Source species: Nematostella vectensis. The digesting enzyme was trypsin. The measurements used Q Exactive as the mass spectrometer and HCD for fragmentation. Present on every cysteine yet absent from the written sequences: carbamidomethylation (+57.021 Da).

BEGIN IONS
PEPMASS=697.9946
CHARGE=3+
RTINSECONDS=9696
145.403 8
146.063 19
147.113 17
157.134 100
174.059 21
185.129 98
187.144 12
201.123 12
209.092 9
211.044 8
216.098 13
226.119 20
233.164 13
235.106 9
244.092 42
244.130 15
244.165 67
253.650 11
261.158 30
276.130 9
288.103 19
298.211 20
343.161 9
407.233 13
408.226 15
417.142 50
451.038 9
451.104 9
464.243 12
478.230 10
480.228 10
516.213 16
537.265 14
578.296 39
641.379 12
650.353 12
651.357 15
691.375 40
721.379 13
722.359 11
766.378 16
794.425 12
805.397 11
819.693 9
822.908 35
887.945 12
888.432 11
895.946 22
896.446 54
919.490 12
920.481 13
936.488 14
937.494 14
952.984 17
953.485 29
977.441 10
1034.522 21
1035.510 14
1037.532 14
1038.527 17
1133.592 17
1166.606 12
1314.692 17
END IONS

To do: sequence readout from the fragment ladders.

The 3+ precursor at m/z 697.9946 corresponds to a neutral mass of 2090.962 Da.

From the C-terminus, the y series, with water plus one proton (19.018) as its origin:
y1 147.113: +128.095 = K
y2 244.165: +97.052 = P
y3 407.233: +163.068 = Y
y4 464.243: +57.010 = G
y5 578.296: +114.053 = N
y6 691.375: +113.079 = L/I
y8 919.490: +228.115 = a gap, perhaps D + L/I, or E + V
y9 1034.522: +115.032 = D
y10 1133.592: +99.070 = V
Mass difference, last y ion to MH+: 958.38 = a gap of unknown composition

b series, read from the N-terminus, beginning at a proton (1.007):
b1 174.059: +173.052 = M with the terminal +42.01
b2 288.103: +114.044 = N
b3 417.142: +129.039 = E
b4 516.213: +99.071 = V

Across the two ladders, b 516.213 to the complement of y 1133.592: 443.17 = a gap of unknown composition

Reading, N- to C-terminus: [+42.0106]-MNEV[gap 443.17]VD[gap 228.115]LNGYPK (unresolved stretches are given as masses). L = Leu or Ile.

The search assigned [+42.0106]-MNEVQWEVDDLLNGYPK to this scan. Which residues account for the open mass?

443.17 Da is QWE, whose residues add up to 443.180.
228.115 Da is DL, whose residues add up to 228.111.
The whole peptide comes to 2090.962 Da, against 2090.962 measured.

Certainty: 0.99
Fragment matches:
ion	m/z
y1	147.113
y2	244.165
y3	407.233
y4	464.243
y5	578.296
y6	691.375
y8	919.490
y9	1034.522
y10	1133.592
b1	174.059
b2	288.103
b3	417.142
b4	516.213
a1	146.063
int. NEV	343.161